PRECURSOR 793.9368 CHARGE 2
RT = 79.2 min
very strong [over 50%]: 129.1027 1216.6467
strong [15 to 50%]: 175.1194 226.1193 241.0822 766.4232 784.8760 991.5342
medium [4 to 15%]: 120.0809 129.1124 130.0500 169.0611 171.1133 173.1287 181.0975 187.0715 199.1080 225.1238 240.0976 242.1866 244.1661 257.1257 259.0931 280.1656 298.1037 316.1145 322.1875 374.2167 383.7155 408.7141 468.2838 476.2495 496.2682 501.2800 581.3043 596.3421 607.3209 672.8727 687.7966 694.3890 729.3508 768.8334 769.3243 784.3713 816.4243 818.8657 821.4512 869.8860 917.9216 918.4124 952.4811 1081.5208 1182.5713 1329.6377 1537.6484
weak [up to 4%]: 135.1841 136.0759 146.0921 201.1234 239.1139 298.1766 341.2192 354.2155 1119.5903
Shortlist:
* EKLPQPVYETVQR [45%]
* ELKPQPVYETVQR [35%]
* KELPQPVYETVQR [5%]
These differ by one swap of neighbours.
Measured neutral mass: 1585.859 Da
Ions assigned, taking the likeliest candidate:
* 136.0759 = imm(Y)
* 175.1194 = y1
* 468.2838 = b4
* 496.2682 = y8²⁺
* 596.3421 = b5
* 991.5342 = y8
* 1119.5903 = y9
* 1216.6467 = y10

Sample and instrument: The sample under study is from Mus musculus. For digestion, trypsin was used. Which instrument and fragmentation? Q Exactive Plus and HCD.